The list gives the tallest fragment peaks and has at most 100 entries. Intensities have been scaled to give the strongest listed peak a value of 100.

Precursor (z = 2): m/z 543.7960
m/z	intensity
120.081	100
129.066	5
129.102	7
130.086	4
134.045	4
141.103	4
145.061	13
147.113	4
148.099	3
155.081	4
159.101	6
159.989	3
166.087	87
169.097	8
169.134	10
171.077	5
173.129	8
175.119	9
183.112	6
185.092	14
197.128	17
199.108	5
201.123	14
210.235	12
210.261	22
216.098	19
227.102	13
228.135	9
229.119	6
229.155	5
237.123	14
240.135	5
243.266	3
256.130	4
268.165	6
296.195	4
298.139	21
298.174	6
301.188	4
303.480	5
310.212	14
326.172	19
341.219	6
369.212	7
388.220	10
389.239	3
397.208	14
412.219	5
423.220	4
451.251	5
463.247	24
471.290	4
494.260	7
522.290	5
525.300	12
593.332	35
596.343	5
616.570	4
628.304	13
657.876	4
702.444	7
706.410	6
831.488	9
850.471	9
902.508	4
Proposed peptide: APEVPVISGAF
Est. probability: 0.99
Mods: none
Formula: C51H79N11O15
Precursor error: +1.6 ppm
Share of listed intensity explained: 66%
Backbone bonds with an ion: 8 of 10
Species: Homo sapiens
Precursor neutral mass: 1085.577 Da
Stretches of unproven order: A1-P2, S8-G9
Annotated peaks: 120.081: Imm-F, 166.087: y1, 593.332: b6, 298.139: b3, 326.172: internal-PEV, 216.098: internal-SGA, 197.128: internal-VP, 237.123: y2, 397.208: b4, 310.212: internal-PVI, 201.123: internal-IS, 145.061: internal-SG, 227.102: internal-PE, 525.300: internal-PVISGA, 169.134: internal-VP-CO, 850.471: b9, 173.129: internal-IS-CO, 169.097: b2, 494.260: b5, 369.212: a4, 183.112: internal-IS-H2O, 229.119: internal-EV, 706.410: b7, 522.290: internal-PEVPV, 129.066: internal-GA, 199.108: internal-PE-CO, 141.103: a2, 296.195: internal-VPV

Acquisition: In terms of species, the sample is from Homo sapiens. Digested with trypsin. For these measurements the instrument was LTQ Orbitrap and fragmentation was done by HCD.